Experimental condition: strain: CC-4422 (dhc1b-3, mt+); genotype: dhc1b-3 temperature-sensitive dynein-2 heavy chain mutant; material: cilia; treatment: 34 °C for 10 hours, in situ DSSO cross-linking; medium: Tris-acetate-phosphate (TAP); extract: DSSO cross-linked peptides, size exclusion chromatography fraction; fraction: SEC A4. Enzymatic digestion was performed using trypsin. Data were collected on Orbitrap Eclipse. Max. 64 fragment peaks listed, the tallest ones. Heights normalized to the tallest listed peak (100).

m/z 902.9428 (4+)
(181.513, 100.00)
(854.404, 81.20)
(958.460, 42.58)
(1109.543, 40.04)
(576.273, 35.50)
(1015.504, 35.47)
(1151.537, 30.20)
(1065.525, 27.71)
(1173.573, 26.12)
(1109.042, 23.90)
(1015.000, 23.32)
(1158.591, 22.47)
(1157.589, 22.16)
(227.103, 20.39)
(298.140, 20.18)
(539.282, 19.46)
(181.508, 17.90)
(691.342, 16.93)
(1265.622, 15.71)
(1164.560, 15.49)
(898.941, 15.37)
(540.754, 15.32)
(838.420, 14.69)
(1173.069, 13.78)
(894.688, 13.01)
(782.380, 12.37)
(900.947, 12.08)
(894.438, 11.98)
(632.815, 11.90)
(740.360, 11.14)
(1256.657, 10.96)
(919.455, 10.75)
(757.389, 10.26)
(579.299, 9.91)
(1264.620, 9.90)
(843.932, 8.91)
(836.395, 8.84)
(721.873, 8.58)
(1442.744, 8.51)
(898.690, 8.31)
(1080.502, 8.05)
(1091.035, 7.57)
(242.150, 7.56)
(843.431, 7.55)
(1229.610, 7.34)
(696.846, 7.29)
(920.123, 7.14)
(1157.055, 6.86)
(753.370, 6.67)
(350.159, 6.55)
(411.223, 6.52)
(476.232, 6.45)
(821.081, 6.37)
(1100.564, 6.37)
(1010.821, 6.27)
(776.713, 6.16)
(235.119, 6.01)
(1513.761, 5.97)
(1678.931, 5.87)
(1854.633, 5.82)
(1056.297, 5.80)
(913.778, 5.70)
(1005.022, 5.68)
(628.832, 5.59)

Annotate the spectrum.
753.370 [y6+] | 1100.564 [y9+ +PHI] | 1157.589 [y10+ +G] | 579.299 [y10++] | 1256.657 [y11+ +V] | 628.832 [y11++] | 1442.744 [y12+ +W] | 721.873 [y12++] | 1513.761 [y13+ +A] | 757.389 [y13++] | 843.431 [y15++ +TA] | 900.947 [y16++ +D] | 958.460 [y17++ +D] | 1015.000 [y18++ +I] | 1065.525 [y19++ +T] | 1109.042 [y20++ +S] | 1173.069 [y21++ +Q] | 782.380 [y21+++] | 1229.610 [y22++ +L] | 235.119 [b2+ +HP] | 691.342 [b6+] | 854.404 [b7+ +Y] | 476.232 [b8++ +P] | 1080.502 [b9+ +E] | 540.754 [b9++] | 1151.537 [b10+ +A] | 576.273 [b10++] | 1264.620 [b11+ +L] | 632.815 [b11++] | 696.846 [b12++ +Q] | 740.360 [b13++ +S] | 1164.560 [y21-NH3++] | 836.395 [b7-H2O+] | 838.420 [b15-H2O++] | 898.690 [parent-NH3++++] | 227.103 [int PE] | 242.150 [int LQ] | 298.140 [int PEA] | 411.223 [int PEAL] | 539.282 [int PEALQ] | 843.932 [y15++ isotope] | 898.941 [parent-NH3++++ isotope] | 1015.504 [y18++ isotope] | 1109.543 [y20++ isotope] | 1158.591 [y10+ isotope] | 1173.573 [y21++ isotope]

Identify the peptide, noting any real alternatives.
HPEVDLYPEALQSTIDDTAAWVGPHINMAVYR (0.99)

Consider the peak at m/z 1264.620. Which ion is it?
m/z 1264.620 is assigned as b11+, that is, the first 11 residues (HPEVDLYPEAL), charge 1+.